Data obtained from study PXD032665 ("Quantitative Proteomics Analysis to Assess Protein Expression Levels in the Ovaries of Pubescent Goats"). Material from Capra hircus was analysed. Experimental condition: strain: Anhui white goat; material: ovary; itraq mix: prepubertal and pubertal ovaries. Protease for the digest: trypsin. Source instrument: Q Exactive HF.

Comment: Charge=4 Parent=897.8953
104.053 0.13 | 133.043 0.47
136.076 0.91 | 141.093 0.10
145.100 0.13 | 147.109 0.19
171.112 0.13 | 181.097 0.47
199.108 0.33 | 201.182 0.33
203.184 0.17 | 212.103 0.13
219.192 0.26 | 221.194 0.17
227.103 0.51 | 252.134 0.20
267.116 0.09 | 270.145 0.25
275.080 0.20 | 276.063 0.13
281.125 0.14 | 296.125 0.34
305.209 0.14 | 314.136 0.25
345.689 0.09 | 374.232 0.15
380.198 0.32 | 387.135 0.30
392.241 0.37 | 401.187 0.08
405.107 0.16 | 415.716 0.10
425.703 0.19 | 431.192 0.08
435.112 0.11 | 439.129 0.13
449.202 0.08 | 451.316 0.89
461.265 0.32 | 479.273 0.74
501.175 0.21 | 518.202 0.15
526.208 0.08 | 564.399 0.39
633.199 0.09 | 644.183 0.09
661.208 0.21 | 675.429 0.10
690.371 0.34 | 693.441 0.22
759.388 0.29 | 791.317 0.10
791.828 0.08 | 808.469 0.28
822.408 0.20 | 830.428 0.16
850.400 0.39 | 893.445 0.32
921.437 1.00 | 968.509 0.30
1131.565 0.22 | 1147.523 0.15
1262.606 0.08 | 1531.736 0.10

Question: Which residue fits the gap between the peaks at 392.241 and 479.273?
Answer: The gap equals 87.032 and corresponds to serine (S), which has a residue mass of 87.032.

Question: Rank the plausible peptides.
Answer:
1) [+304.2054]-SSPNC[+57.0215]APEC[+57.0215]NC[+57.0215]PESYPTAMYC[+57.0215]DELK[+304.2054] - secure, 99%

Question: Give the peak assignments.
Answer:
451.316 → y1 +K[+304.2054]
564.399 → y2 +L
693.441 → y3 +E
808.469 → y4 +D
968.509 → y5 +C[+57.0215]
1131.565 → y6 +Y
1262.606 → y7 +M
1531.736 → y10 +PTA
392.241 → b1 +[+304.2054]-S
479.273 → b2 +S
690.371 → b4 +PN
850.400 → b5 +C[+57.0215]
921.437 → b6 +A
1147.523 → b8 +PE
675.429 → y3-H2O
461.265 → b2-H2O
822.408 → a5
893.445 → a6
171.112 → internal PT-CO
181.097 → internal PT-H2O
199.108 → internal PT
212.103 → internal PN
227.103 → internal PE
252.134 → internal PTA-H2O
270.145 → internal PTA
275.080 → internal NC[+57.0215]
276.063 → internal C[+57.0215]D
296.125 → internal PES-H2O
314.136 → internal PES
387.135 → internal PEC[+57.0215]
401.187 → internal PTAM
405.107 → internal C[+57.0215]DE
435.112 → internal C[+57.0215]NC[+57.0215]
439.129 → internal YC[+57.0215]D
449.202 → internal SYPT
501.175 → internal PEC[+57.0215]N
661.208 → internal PEC[+57.0215]NC[+57.0215]
104.053 → imm. M
133.043 → imm. C(cam)
136.076 → imm. Y
305.209 → whole tag

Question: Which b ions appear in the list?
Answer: b1, b2, b4, b5, b6 and b8.

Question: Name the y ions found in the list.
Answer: y1, y2, y3, y4, y5, y6, y7 and y10.

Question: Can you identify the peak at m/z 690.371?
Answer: m/z 690.371 is identified as b4, representing the first 4 residues (SSPN), charge 1+.